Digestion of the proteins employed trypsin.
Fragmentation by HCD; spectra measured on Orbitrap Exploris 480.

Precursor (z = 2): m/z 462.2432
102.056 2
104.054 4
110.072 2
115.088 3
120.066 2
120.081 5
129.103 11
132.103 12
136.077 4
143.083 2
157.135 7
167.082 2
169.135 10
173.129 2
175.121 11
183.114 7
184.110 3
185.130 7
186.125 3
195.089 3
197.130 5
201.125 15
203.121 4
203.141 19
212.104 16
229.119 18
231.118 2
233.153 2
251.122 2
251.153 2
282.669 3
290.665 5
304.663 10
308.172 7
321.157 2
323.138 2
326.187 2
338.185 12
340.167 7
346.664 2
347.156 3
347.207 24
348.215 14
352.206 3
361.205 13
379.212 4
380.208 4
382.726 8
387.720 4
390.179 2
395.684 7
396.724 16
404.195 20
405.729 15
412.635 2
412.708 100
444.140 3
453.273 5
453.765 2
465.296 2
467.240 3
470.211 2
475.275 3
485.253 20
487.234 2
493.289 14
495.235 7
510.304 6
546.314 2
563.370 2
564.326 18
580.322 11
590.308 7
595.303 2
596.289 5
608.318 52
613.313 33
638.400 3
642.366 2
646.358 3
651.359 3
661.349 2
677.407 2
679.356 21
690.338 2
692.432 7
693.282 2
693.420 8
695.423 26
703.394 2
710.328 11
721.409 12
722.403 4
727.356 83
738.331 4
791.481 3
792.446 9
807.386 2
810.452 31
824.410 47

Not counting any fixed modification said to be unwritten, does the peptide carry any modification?
Nope.

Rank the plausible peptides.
{"VPNQFYR": "almost certain, 99%"}

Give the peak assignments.
Imm-F at 120.081, Imm-Y at 136.077, a2 at 169.135, y1 at 175.121, b2 at 197.130, y2-NH3 at 321.157, y2 at 338.185, int(PNQ) at 340.167, int(NQF) at 390.179, y6-NH3++ at 404.195, y6++ at 412.708, y3-H2O at 467.240, y3 at 485.253, int(PNQF) at 487.234, y4-H2O at 595.303, y4-NH3 at 596.289, y4 at 613.313, y5-NH3 at 710.328, y5 at 727.356, y6-NH3 at 807.386, y6 at 824.410